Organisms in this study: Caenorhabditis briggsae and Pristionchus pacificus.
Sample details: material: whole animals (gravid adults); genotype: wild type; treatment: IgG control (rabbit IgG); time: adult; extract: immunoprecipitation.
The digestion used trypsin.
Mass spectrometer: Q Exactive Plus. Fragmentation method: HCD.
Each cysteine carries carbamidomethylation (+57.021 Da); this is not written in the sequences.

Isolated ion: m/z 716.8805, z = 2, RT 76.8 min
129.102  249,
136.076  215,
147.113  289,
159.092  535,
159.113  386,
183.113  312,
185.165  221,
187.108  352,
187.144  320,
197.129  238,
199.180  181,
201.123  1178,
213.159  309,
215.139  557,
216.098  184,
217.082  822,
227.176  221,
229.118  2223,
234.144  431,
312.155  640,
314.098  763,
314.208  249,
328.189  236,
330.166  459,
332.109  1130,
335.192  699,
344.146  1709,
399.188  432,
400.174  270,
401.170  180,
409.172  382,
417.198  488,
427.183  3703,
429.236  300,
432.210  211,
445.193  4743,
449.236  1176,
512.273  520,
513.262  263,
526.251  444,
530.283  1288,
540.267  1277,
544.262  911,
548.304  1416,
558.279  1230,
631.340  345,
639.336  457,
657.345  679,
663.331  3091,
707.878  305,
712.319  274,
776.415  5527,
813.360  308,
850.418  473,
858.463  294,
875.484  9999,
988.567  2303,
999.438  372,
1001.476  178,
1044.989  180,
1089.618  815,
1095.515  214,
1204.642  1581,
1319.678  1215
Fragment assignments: 147.113 (y1) | 234.144 (y2) | 335.192 (y3) | 449.236 (y4) | 548.304 (y5) | 663.331 (y6) | 776.415 (y7) | 875.484 (y8) | 988.567 (y9) | 1089.618 (y10) | 1204.642 (y11) | 1319.678 (y12) | 229.118 (b2) | 344.146 (b3) | 445.193 (b4) | 558.279 (b5) | 657.345 (b6) | 129.102 (y1-18) | 432.210 (y4-17) | 858.463 (y8-17) | 429.236 (y8-18^2+) | 427.183 (b4-18) | 540.267 (b5-18) | 639.336 (b6-18) | 201.123 (a2) | 417.198 (a4) | 530.283 (a5) | 707.878 (prec-18^2+) | 185.165 (int(IV-28)) | 187.144 (int(TI-28)) | 197.129 (int(TI-18)) | 213.159 (int(IV)) | 215.139 (int(TI)) | 216.098 (int(NT)) | 217.082 (int(DT)) | 312.155 (int(DTI-18)) | 314.098 (int(DDT-18)) | 314.208 (int(TIV)) | 328.189 (int(VLD)) | 330.166 (int(DTI)) | 332.109 (int(DDT))
Possible identities:
  IDDTIVLDVNTSK	secure
Modifications: none
Chemical formula: C61H105N15O24
Mass error: +0.5 ppm
Backbone bonds with an ion: 12 of 12
From protein: Small ribosomal subunit protein eS4 (WBGene00272273, A0A2A6B4I6)
Protein's organism: Pristionchus pacificus
Observed mass: 1431.746 Da
Order not shown by the fragments: none